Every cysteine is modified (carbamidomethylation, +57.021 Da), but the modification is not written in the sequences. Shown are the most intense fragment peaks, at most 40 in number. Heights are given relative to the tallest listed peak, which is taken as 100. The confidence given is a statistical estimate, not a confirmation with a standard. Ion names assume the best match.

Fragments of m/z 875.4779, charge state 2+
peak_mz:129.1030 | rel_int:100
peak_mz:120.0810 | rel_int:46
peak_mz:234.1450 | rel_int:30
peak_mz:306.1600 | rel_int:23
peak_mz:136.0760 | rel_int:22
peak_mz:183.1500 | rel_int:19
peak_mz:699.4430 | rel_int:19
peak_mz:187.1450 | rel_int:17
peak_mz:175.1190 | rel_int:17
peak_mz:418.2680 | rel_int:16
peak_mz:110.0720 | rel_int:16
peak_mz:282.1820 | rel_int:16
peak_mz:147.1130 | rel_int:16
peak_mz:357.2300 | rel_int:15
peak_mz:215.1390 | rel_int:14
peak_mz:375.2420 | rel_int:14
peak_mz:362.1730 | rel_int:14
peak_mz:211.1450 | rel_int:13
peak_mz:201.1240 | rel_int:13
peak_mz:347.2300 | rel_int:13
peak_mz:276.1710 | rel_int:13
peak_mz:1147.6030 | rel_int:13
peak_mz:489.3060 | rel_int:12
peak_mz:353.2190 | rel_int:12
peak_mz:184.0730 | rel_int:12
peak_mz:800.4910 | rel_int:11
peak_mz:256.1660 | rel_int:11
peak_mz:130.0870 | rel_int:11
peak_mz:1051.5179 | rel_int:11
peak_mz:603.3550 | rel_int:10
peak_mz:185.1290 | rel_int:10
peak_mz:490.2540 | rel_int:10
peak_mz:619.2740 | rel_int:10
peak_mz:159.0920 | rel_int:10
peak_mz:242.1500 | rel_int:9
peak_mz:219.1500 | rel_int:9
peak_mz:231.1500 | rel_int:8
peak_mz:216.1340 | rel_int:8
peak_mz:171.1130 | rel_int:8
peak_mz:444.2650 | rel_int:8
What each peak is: 147.1130 is y(1) +K, 234.1450 is y(2) +S, 347.2300 is y(3) +L, 418.2680 is y(4) +A, 489.3060 is y(5) +A, 699.4430 is y(7) +PL, 800.4910 is y(8) +T, 1147.6030 is y(11) +TMD, 276.1710 is b(2) +KF, 375.2420 is b(3) +V, 603.3550 is b(5) +DI, 1051.5179 is b(9), 129.1030 is y(1)-H2O, 130.0870 is y(1)-NH3, 216.1340 is y(2)-H2O, 357.2300 is b(3)-H2O, 256.1660 is internal-LAA, 282.1820 is internal-PLA, 353.2190 is internal-PLAA, 362.1730 is internal-FVD, 120.0810 is imm. F
What it could be:
  KFVDITMDTPLAALSK, 0.99
PTMs: none; Elemental formula: C79H132N18O24S; Matched intensity: 62%; Protein: Cystathionine beta-synthase (NCU08216, Q7S3M7); Protein's organism: Neurospora crassa

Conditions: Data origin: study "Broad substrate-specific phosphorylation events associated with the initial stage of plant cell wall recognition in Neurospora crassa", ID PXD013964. This one is from Neurospora crassa. The sample: strain: FGSC 2489; genotype: wild type; medium: Vogel's salts, pre-grown on 2% sucrose; treatment: D-galacturonic acid + L-rhamnose; dose: 1 mM each; time: 2 minute. Digestion enzyme: trypsin. Instrument = Q Exactive.